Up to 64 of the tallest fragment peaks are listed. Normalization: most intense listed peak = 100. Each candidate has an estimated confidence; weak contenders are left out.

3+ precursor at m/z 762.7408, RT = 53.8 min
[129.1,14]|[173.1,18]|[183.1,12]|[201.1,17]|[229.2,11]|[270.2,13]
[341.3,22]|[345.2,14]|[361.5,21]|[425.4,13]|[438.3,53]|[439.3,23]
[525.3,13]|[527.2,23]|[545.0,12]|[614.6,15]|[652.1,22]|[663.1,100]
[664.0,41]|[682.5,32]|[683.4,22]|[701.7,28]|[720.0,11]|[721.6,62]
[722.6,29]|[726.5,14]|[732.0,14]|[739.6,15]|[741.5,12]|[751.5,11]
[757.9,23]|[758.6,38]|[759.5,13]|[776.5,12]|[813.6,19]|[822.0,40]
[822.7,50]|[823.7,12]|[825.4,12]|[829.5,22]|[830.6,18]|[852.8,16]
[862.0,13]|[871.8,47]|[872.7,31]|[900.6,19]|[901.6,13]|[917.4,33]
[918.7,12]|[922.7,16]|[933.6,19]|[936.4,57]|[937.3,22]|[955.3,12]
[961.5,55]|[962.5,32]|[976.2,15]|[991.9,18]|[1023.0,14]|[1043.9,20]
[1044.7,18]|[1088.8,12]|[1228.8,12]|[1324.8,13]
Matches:
  EASQEVQLVNRDPVPVSPPPK - 0.99
Calculated mass: 2285.2016 Da
Matched intensity: 41%
Backbone bonds with an ion: 13 of 20
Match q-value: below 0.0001
Protein match: Uncharacterized protein (TGME49_246940, A0A125YH80)
Location: 191-211
Organism: Toxoplasma gondii
Order not fixed by the main ion series: S3-Q4, N10-D12, P13-V14, P15-V16, P19-K21
Peak labels: 129.1 = y1-H2O, 173.1 = a2, 183.1 = b2-H2O, 201.1 = b2, 270.2 = b3-H2O, 341.3 = y3, 361.5 = y7 2+, 438.3 = y4, 525.3 = y5, 527.2 = b5-H2O, 652.1 = y12 2+, 701.7 = y13 2+, 720.0 = y20 3+, 721.6 = y7, 722.6 = y7 isotope, 757.9 = y14 2+, 822.0 = y15 2+, 871.8 = y16 2+, 900.6 = y9-NH3, 901.6 = y9-NH3 isotope, 917.4 = y9, 936.4 = y17 2+, 1043.9 = y19 2+

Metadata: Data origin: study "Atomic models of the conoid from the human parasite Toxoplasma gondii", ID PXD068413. Sample species: Toxoplasma gondii. The digest was prepared with trypsin. The measurements were made on Orbitrap Eclipse. The fragment scans are low resolution (about ±0.5 m/z).